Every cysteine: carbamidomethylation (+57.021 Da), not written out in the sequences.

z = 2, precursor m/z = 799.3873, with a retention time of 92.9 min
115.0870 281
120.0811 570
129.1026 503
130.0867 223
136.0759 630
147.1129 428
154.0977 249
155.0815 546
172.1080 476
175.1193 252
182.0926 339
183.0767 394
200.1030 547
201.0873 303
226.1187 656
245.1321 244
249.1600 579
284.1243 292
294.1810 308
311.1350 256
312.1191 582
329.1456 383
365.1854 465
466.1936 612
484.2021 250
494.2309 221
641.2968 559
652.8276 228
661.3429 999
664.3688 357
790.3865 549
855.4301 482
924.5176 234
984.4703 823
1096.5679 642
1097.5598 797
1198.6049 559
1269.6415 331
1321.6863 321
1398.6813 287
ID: QAEATIETIFESMK (probable, 90%)
Formula: C69H112N16O25S | Precursor mass error: -6.6 ppm | Bonds covered: 10 of 13 | Protein match: Integration host factor (BHS09_28230, A0A4Y6DMJ6) | Residues: 20-33 | Protein's organism: Myxococcus xanthus | Precursor neutral mass: 1596.760 Da | Residues the ladder does not order: Q1-A2, T8-I9, S12-M13
Ions assigned:
984.4703 → y(8)+
1097.5598 → y(9)+
312.1191 → b(3)-NH3+
120.0811 → imm(F)
641.2968 → y(5)+
1198.6049 → y(10)+
790.3865 → precursor-H2O++
200.1030 → b(2)+
129.1026 → y(1)-H2O+
855.4301 → y(7)+
172.1080 → a(2)+
365.1854 → y(3)+
147.1129 → y(1)+
183.0767 → b(2)-NH3+
329.1456 → b(3)+
182.0926 → b(2)-H2O+
1269.6415 → y(11)+
201.0873 → int. AE
1398.6813 → y(12)+
311.1350 → b(3)-H2O+
484.2021 → b(5)-NH3+
130.0867 → y(1)-NH3+
494.2309 → y(4)+

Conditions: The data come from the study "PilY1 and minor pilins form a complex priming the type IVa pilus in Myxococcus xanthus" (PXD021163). organism=Myxococcus xanthus DK 1622. The sample: strain: DK1622 derivative. Digestion: trypsin. MS/MS acquired on Q Exactive.